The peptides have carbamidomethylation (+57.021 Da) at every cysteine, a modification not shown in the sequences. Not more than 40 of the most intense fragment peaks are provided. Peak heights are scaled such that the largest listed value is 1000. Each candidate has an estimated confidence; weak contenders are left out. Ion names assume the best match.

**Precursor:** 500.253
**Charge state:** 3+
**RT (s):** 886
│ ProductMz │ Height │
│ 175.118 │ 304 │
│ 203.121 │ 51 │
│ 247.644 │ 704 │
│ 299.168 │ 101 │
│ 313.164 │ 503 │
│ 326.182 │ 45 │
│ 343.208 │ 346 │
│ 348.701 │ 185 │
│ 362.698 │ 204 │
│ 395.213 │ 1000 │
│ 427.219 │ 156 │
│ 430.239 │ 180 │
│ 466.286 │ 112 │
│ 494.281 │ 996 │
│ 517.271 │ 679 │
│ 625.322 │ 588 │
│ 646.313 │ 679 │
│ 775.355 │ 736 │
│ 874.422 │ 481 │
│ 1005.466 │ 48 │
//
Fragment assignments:
y1+ 175.118
y3+ 343.208
y4+ 430.239
y5+ 517.271
y6+ 646.313
y7+ 775.355
y8+ 874.422
y9+ 1005.466
b3+ 395.213
b4+ 494.281
b4++ 247.644
b5+ 625.322
b5++ 313.164
b6++ 362.698
b7++ 427.219
y3-NH3+ 326.182
a4+ 466.286
Call: RTHVMVEESSPAR - 99%
Mods: none | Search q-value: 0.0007 | Order not shown by the fragments: R1-H3, P11-A12

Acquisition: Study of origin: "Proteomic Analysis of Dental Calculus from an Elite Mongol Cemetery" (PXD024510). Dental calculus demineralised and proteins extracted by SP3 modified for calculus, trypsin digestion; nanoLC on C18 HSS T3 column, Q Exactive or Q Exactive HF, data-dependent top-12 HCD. Sample conditions: organism: Homo sapiens; material: dental calculus (archaeological); extract: SP3 protein extraction, trypsin digest. Digestion was done with trypsin.